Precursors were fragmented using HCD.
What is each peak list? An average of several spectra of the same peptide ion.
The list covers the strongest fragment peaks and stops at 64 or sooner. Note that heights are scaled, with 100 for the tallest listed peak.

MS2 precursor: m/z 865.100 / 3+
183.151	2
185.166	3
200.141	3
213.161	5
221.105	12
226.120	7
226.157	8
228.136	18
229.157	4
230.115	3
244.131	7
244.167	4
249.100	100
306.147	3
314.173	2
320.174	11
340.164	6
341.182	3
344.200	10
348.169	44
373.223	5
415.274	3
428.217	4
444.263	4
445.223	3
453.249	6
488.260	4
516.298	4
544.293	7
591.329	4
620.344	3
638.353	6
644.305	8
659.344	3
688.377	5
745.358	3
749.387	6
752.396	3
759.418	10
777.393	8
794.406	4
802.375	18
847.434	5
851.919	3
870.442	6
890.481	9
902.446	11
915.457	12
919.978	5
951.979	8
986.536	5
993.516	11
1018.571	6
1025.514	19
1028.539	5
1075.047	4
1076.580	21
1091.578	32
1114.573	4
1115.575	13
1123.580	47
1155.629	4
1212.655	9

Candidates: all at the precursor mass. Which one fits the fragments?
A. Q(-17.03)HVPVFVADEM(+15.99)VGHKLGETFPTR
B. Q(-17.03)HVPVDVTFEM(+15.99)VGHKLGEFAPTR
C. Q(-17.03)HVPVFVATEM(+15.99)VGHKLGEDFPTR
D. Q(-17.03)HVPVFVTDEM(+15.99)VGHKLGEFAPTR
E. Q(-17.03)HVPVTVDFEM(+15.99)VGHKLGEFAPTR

D, namely Q(-17.03)HVPVFVTDEM(+15.99)VGHKLGEFAPTR.

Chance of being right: 99%
Identified fragments:
  221.11 a2
  249.10 b2
  320.17 a3
  344.20 PVF internal
  348.17 b3
  373.22 y3
  444.26 y4
  445.22 b4
  516.30 a5
  544.29 b5
  591.33 y5
  659.34 PVFVTD internal
  749.39 y20+++
  777.39 y7
  794.41 y14++
  851.92 y15++
  870.44 y16-CH4SO++
  890.48 y8
  902.45 y16++
  919.98 y17-CH4SO++
  951.98 y17++
  993.52 y18-CH4SO++
  1018.57 y9
  1025.51 y18++
  1075.05 y19++
  1091.58 y20-CH4SO++
  1114.57 y20-H2O++
  1123.58 y20++
  1155.63 y10
  1212.66 y11